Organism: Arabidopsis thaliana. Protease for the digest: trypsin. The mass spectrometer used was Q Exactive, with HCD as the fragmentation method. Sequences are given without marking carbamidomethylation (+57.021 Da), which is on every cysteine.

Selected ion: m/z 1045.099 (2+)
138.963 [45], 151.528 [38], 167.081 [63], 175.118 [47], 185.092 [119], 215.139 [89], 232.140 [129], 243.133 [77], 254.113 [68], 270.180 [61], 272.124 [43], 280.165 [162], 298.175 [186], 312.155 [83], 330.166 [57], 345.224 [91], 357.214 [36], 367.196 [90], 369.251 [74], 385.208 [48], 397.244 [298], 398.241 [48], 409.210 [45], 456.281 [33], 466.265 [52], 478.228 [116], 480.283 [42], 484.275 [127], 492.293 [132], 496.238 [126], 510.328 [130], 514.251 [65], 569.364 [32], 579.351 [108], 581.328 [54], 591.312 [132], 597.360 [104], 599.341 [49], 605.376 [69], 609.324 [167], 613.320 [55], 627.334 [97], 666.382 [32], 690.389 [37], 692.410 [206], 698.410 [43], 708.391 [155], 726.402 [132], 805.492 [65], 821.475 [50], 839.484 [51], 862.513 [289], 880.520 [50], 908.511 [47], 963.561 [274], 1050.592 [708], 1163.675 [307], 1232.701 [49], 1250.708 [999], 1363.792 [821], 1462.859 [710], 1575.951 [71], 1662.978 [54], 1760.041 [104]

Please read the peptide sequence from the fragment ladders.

With a charge of 2+, the precursor at m/z 1045.099 amounts to 2088.183 Da as a neutral molecule.

y-ion ladder, read starting at the C-terminus, from H2O plus a proton (19.018):
y1 175.118: +156.100 = R
y2 232.140: +57.022 = G
y3 345.224: +113.084 = L/I
y4 492.293: +147.069 = F
y5 605.376: +113.083 = L/I
y6 692.410: +87.034 = S
y7 805.492: +113.082 = L/I
y8 862.513: +57.021 = G
y9 963.561: +101.048 = T
y10 1050.592: +87.031 = S
y11 1163.675: +113.083 = L/I
y12 1250.708: +87.033 = S
y13 1363.792: +113.084 = L/I
y14 1462.859: +99.067 = V
y15 1575.951: +113.092 = L/I
y16 1662.978: +87.027 = S
y17 1760.041: +97.063 = P
The whole peptide (MH+) lies 329.15 above the last y ion, matching a gap (residues unknown)

The b ions, taken from the N-terminus, build up from a proton (1.007):
b2 243.133: +242.126 = a gap that could be E + L/I, or K + N
b3 330.166: +87.033 = S
b5 514.251: +184.085 = a gap that could be P + S
b6 627.334: +113.083 = L/I
b7 726.402: +99.068 = V
b8 839.484: +113.082 = L/I

Partial sequence: (242.126 Da)SPSLVLSLSTGLSLFLGR. L is written for L/I.

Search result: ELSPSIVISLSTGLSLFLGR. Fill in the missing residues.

EL weighs 242.127, for the gap of 242.126.
Peptide mass: 2088.183 Da (calculated).

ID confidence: 99%
Assigned peaks: 175.12 -> y1 +R; 232.14 -> y2 +G; 345.22 -> y3 +L; 492.29 -> y4 +F; 605.38 -> y5 +L; 692.41 -> y6 +S; 805.49 -> y7 +L; 862.51 -> y8 +G; 963.56 -> y9 +T; 1050.59 -> y10 +S; 1163.68 -> y11 +L; 1250.71 -> y12 +S; 1363.79 -> y13 +I; 1462.86 -> y14 +V; 1575.95 -> y15 +I; 1662.98 -> y16 +S; 1760.04 -> y17 +P; 880.52 -> y17^2+; 243.13 -> b2 +EL; 330.17 -> b3 +S; 514.25 -> b5 +PS; 627.33 -> b6 +I; 726.40 -> b7 +V; 839.48 -> b8 +I; 1232.70 -> y12-H2O; 312.16 -> b3-H2O; 409.21 -> b4-H2O; 496.24 -> b5-H2O; 609.32 -> b6-H2O; 708.39 -> b7-H2O; 821.48 -> b8-H2O; 908.51 -> b9-H2O; 215.14 -> a2; 599.34 -> a6; 698.41 -> a7; 167.08 -> internal-SP-H2O; 185.09 -> internal-SP; 254.11 -> internal-SPS-H2O; 272.12 -> internal-SPS; 280.17 -> internal-LSP-H2O; 298.18 -> internal-LSP; 385.21 -> internal-LSPS; 397.24 -> internal-PSIV; 510.33 -> internal-PSIVI; 597.36 -> internal-PSIVIS